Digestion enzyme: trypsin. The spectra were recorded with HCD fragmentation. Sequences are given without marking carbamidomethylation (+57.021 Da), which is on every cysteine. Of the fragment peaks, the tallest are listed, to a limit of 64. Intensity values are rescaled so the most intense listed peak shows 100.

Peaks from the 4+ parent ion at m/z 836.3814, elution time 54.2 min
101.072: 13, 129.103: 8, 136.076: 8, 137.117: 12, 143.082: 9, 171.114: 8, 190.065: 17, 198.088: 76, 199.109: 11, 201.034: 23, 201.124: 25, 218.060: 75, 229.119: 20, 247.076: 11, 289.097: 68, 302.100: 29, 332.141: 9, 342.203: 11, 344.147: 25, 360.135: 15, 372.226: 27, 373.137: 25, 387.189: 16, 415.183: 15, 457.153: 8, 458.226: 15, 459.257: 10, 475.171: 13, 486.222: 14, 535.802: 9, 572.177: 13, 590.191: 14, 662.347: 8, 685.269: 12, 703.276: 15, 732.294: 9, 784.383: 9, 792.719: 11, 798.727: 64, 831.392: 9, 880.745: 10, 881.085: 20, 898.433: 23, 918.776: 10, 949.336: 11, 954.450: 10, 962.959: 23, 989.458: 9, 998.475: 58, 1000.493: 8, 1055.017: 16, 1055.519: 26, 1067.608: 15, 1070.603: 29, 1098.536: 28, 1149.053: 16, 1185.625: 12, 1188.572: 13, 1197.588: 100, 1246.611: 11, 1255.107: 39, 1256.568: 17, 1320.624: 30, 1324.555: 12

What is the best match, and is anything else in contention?
GCAADDIMDPTSLAETQEDHN(deam)GGQKQLSPQK - 98%

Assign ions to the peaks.
101.072 imm Q
129.103 y1-18
143.082 internal AA
171.114 internal PT-28
190.065 a2
199.109 internal PT
201.124 internal SL
218.060 b2
229.119 internal DI
247.076 internal MD
289.097 b3
302.100 internal ADD
332.141 a4
344.147 internal DDI
360.135 b4
372.226 y3
373.137 internal QED
415.183 internal ADDI
457.153 b5-18
459.257 y4
535.802 y10^2
572.177 b6-18
590.191 b6
685.269 b7-18
703.276 b7
798.727 y22^3
880.745 y24^3
881.085 y24^3+i
898.433 y16^2
949.336 b9
954.450 y17-17^2
962.959 y17^2
989.458 y18-18^2
998.475 y18^2
1055.017 y19^2
1055.519 y19^2+i
1070.603 y10
1098.536 y20^2
1149.053 y21^2
1185.625 y11
1188.572 y22-18^2
1197.588 y22^2
1255.107 y23^2
1320.624 y24^2

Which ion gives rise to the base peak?
m/z 1197.588 is y22^2: the last 22 residues (PTSLAETQEDHNGGQKQLSPQK), charge 2+.

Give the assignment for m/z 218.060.
m/z 218.060 is assigned as b2, that is, the first 2 residues (GC), charge 1+.

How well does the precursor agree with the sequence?
We calculate m/z 836.3767, so the error is +5.6 ppm.

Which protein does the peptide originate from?
Integrin beta-2 (ITGB2, P05107), residues 72 to 102.